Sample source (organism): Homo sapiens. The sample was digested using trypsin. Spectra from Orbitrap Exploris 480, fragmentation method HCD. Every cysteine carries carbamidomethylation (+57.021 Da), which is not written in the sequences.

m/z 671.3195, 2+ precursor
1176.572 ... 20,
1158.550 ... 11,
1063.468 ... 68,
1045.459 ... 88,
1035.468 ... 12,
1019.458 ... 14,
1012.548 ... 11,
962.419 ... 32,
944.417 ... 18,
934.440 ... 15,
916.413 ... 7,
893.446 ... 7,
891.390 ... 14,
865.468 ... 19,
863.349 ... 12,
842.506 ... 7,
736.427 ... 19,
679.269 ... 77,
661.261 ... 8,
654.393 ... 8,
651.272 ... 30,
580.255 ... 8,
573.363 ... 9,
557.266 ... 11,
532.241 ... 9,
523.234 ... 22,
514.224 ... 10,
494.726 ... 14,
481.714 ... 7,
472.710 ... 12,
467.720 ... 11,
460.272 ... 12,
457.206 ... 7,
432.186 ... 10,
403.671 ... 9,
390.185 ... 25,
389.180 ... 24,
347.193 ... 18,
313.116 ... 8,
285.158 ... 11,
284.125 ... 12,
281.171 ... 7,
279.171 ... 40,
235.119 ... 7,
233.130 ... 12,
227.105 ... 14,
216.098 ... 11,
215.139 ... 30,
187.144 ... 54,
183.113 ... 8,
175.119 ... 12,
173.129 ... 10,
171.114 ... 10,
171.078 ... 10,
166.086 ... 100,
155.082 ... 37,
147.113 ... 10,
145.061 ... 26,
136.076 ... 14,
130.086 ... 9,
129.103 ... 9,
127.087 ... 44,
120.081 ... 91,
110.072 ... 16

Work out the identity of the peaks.
y1 +F 166.086
y2 +L 279.171
b2 +GP 155.082
b3 +E 284.125
b6 +EEH 679.269
b8 +PS 863.349
b8++ 432.186
b9 +V 962.419
b9++ 481.714
b10 +T 1063.468
b10++ 532.241
b6-H2O 661.261
b9-H2O 944.417
b9-H2O++ 472.710
b10-H2O 1045.459
b10-H2O++ 523.234
b11-H2O 1158.550
a2 127.087
a6 651.272
a10 1035.468
TL-CO internal 187.144
TL internal 215.139
PE internal 227.105
HP internal 235.119
immonium H 110.072
immonium F 120.081

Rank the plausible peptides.
GPEEEHPSVTLF [confident]

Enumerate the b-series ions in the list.
b2, b3, b6, b8, b9 and b10.

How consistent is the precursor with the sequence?
The calculated m/z equals 671.3197; accordingly, the error equals -0.3 ppm.

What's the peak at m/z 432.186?
m/z 432.186 is labelled b8++, which refers to the first 8 residues (GPEEEHPS), charge 2+.

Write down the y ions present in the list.
y1 and y2.